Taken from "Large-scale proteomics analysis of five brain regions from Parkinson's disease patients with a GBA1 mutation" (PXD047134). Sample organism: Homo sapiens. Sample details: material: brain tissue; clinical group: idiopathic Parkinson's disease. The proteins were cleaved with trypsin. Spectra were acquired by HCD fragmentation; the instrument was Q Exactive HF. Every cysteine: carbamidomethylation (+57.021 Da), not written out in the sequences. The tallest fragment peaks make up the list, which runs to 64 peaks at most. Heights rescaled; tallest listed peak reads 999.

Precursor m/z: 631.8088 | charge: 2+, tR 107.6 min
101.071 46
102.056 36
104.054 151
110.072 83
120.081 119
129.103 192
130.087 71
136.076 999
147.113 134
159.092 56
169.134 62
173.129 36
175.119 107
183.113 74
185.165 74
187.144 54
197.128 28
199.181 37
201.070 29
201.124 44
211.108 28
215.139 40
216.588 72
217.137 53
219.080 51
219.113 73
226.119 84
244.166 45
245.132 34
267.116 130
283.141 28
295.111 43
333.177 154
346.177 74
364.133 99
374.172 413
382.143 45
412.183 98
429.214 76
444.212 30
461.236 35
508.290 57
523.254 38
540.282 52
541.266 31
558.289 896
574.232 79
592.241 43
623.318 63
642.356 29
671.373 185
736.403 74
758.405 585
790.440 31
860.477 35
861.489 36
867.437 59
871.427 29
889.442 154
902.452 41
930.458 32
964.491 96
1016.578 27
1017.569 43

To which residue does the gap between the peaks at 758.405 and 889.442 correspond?
A gap of 131.037 fits methionine (M), residue mass 131.040.

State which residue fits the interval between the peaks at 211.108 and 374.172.
Difference 163.064, in line with tyrosine (Y) (residue mass 163.063).

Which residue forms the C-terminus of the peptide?
It is lysine (K).

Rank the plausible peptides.
#1 (-17.03)-QVYMSLPQGEK: 0.99

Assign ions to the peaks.
101.071 imm(Q), 102.056 imm(E), 104.054 imm(M), 129.103 y1-H2O, 130.087 y1-NH3, 136.076 imm(Y), 147.113 y1, 173.129 SL-CO internal, 183.113 a2, 201.070 MS-H2O internal, 201.124 SL internal, 211.108 b2, 219.080 MS internal, 226.119 PQ internal, 267.116 YM-CO internal, 283.141 PQG internal, 295.111 YM internal, 333.177 y3, 346.177 a3, 364.133 YMS-H2O internal, 374.172 b3, 382.143 YMS internal, 412.183 PQGE internal, 444.212 y4-NH3, 461.236 y4, 540.282 y5-H2O, 541.266 y5-NH3, 558.289 y5, 574.232 b5-H2O, 592.241 b5, 671.373 y6, 758.405 y7, 871.427 y8-H2O, 889.442 y8

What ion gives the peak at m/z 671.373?
That's y6 at m/z 671.373, in other words the last 6 residues (LPQGEK), charge 1+.

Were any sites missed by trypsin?
Zero.

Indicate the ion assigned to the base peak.
m/z 136.076 = imm(Y); the immonium ion of tyrosine.

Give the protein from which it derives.
Glutamine synthetase (GLUL, P15104), residues 15 to 25.